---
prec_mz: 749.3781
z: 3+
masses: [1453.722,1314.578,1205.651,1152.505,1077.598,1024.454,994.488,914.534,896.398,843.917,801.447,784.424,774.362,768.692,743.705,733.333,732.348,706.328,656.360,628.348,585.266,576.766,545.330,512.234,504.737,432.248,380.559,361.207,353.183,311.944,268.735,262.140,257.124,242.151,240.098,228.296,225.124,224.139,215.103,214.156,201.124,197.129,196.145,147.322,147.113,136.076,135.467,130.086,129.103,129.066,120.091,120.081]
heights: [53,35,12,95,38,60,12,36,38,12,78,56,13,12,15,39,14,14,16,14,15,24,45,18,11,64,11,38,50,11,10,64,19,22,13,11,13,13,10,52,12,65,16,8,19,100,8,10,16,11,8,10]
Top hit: QLQDQHYQQYIQQLAVDK
Match probability: 0.99
Explained intensity: 78%; Backbone bonds with an ion: 10 of 17; From protein: Golgi resident protein GCP60 isoform X1 (LOC113496039, A0A7E5VRJ0); Location: 214-231; Species: Trichoplusia ni; Neutral mass: 2245.112 Da
Peak labels: [(136.076, "immonium Y"), (1152.505, "b_9-NH3"), (801.447, "y_7"), (262.140, "y_2"), (432.248, "y_4"), (1024.454, "b_8-NH3"), (784.424, "y_7-NH3"), (214.156, "a_2"), (353.183, "b_3-NH3"), (545.330, "y_5"), (733.333, "b_6-NH3"), (896.398, "b_7-NH3"), (1077.598, "y_9"), (361.207, "y_3"), (914.534, "y_8"), (1314.578, "b_10-H2O"), (576.766, "b_9-NH3^2"), (242.151, "b_2"), (257.124, "internal QQ"), (147.113, "y_1"), (512.234, "b_8-H2O^2"), (129.103, "y_1-H2O"), (656.360, "y_6-NH3"), (585.266, "b_9^2"), (743.705, "parent-NH3^3"), (732.348, "b_6-H2O"), (224.139, "b_2-H2O"), (225.124, "b_2-NH3"), (1205.651, "y_10"), (994.488, "y_16-NH3^2"), (215.103, "internal VD"), (130.086, "y_1-NH3")]

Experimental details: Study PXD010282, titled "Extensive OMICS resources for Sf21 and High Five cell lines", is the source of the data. Species in the dataset: Spodoptera frugiperda and Trichoplusia ni. Enzymatic digestion was performed using trypsin. The software merged each recognised isotope cluster into one peak at charge 1.